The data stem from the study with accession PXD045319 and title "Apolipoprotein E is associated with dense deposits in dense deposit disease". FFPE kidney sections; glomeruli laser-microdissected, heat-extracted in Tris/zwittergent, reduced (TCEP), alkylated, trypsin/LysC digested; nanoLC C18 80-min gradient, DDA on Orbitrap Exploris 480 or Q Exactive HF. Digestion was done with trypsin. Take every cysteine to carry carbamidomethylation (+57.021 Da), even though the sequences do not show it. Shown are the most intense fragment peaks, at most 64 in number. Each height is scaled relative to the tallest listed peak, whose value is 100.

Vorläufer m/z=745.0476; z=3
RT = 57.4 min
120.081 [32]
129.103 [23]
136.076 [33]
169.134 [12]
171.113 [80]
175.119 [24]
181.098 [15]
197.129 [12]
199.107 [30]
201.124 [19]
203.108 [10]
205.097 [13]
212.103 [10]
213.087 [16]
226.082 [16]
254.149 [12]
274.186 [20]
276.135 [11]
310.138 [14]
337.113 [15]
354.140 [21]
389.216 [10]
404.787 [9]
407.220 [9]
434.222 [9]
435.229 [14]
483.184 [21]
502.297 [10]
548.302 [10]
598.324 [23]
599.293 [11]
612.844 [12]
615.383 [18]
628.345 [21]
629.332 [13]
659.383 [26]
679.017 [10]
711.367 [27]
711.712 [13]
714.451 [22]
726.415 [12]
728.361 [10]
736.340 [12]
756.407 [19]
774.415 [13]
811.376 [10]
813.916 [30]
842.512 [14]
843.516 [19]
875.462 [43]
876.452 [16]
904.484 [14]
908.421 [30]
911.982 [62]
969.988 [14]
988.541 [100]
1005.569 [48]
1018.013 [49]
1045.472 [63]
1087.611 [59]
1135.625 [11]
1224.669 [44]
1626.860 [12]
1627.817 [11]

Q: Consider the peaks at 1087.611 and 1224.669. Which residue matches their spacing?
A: The two peaks differ by 137.058; this matches histidine (H), residue mass 137.059.

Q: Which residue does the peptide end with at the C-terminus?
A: Arginine, R.

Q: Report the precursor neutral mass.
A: In daltons, 2232.121, from (m/z − 1.00728) × 3.

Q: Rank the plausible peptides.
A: TPPDPVN(+0.98)GMVHVITDIQVGSR
P(correct): 98%
Also possible: -

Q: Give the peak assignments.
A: y1 175.119, y6 659.383, y7 774.415, y8 875.462, y9 988.541, y10 1087.611, y11 1224.669, y11++ 612.844, y14++ 756.407, y15++ 813.916, y17++ 911.982, y19++ 1018.013, y19+++ 679.017, y20+++ 711.367, b2 199.107, b2-H2O 181.098, a2 171.113, internal PV-CO 169.134, internal PV 197.129, internal PD 213.087, internal PPD 310.138